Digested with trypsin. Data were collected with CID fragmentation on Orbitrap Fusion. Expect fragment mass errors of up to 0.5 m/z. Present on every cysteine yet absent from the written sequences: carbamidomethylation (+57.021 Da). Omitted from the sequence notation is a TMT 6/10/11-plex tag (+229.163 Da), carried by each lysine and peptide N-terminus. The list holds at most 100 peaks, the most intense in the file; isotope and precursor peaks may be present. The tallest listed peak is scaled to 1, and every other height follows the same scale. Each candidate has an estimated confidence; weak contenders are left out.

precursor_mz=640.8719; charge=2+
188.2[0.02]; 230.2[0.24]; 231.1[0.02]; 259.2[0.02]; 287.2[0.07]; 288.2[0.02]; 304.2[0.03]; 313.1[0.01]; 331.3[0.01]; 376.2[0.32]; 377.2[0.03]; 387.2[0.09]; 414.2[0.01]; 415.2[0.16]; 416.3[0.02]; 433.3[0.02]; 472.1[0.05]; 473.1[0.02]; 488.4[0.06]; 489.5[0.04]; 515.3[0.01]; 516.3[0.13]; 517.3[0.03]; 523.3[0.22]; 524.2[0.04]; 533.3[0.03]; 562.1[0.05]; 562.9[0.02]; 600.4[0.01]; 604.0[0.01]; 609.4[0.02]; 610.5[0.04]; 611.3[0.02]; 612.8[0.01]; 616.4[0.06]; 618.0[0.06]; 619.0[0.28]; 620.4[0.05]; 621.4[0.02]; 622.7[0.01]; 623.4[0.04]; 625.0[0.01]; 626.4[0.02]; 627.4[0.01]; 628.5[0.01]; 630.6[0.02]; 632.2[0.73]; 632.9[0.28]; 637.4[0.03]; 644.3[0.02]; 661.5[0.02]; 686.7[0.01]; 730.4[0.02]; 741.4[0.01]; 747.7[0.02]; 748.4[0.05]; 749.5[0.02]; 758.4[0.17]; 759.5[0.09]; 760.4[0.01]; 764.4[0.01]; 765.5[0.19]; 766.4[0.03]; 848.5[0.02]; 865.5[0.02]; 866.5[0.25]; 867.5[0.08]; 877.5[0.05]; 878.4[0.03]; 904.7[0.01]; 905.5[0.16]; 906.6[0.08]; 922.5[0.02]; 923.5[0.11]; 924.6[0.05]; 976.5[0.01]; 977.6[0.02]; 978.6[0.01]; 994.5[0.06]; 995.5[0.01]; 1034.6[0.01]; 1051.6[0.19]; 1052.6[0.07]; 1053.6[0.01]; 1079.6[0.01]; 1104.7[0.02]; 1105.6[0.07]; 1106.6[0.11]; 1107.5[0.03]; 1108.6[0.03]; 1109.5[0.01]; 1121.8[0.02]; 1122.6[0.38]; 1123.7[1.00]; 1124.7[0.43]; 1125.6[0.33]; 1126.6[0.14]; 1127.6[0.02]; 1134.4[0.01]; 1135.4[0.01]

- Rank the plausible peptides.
  GQTQNFK
ID confidence: firm

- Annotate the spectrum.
  287.2	b1
376.2	y1
377.2	y1 iso1
387.2	a2
415.2	b2
416.3	b2 iso1
488.4	a3
516.3	b3
517.3	b3 iso1
523.3	y2
524.2	y2 iso1
616.4	a4
620.4	y3-NH3
621.4	y3-NH3 iso1
632.2	parent-H2O 2+
637.4	y3
748.4	y4-NH3
749.5	y4-NH3 iso1
758.4	b5
759.5	b5 iso1
765.5	y4
766.4	y4 iso1
866.5	y5
867.5	y5 iso1
877.5	a6
905.5	b6
906.6	b6 iso1
994.5	y6
995.5	y6 iso1

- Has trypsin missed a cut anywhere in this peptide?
  No site was missed.